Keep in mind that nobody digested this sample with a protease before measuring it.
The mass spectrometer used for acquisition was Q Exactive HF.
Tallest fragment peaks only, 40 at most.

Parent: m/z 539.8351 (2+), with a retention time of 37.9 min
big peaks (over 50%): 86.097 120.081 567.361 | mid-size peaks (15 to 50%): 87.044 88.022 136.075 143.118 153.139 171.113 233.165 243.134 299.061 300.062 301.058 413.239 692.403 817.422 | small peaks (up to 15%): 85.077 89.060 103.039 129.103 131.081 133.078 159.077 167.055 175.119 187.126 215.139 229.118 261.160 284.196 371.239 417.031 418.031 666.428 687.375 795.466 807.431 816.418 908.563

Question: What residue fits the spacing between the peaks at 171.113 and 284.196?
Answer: The distance between the peaks is 113.083, which fits the residue mass of leucine or isoleucine (L/I), 113.084.

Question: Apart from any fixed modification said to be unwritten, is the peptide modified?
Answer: No modification to report.

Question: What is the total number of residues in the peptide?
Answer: The peptide has 10 residues.

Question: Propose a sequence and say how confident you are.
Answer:
- AVLEVPVPVR (99%)

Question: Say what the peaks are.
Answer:
86.097  immonium L/I
143.118  a2
171.113  b2
175.119  y1
284.196  b3
371.239  y3
413.239  b4
567.361  y5
666.428  y6
795.466  y7

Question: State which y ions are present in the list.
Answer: y1, y3, y5, y6 and y7.

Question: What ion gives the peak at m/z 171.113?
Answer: That's b2 at m/z 171.113, in other words the first 2 residues (AV), charge 1+.

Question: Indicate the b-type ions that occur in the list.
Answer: b2, b3 and b4.

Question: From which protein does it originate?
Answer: Anion exchange protein 2 (SLC4A2, P04920), residues 545 to 554.